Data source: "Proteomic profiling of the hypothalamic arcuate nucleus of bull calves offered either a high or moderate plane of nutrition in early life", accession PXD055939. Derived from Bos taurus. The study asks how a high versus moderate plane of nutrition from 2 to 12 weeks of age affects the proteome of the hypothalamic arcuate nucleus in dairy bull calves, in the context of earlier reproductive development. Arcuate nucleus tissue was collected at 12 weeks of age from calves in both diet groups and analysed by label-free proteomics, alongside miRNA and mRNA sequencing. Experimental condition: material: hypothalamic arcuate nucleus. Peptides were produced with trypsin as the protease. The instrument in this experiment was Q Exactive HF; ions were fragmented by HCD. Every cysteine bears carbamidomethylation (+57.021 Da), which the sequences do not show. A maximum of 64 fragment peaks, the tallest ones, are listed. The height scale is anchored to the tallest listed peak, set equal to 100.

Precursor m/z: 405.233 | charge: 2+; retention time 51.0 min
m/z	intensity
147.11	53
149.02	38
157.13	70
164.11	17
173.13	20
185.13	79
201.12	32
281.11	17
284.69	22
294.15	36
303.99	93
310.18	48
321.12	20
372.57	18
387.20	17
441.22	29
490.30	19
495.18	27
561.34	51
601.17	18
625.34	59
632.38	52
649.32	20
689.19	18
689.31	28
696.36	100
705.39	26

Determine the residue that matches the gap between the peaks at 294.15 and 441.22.
The residue matching the gap of 147.07 is phenylalanine (F), residue mass 147.07.

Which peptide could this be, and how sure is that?
#1 IAALFM(ox)K	99%

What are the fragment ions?
147.11: y1 | 157.13: a2 | 185.13: b2 | 294.15: y2 | 441.22: y3 | 490.30: y4-CH4SO | 561.34: y5-CH4SO | 625.34: y5 | 632.38: y6-CH4SO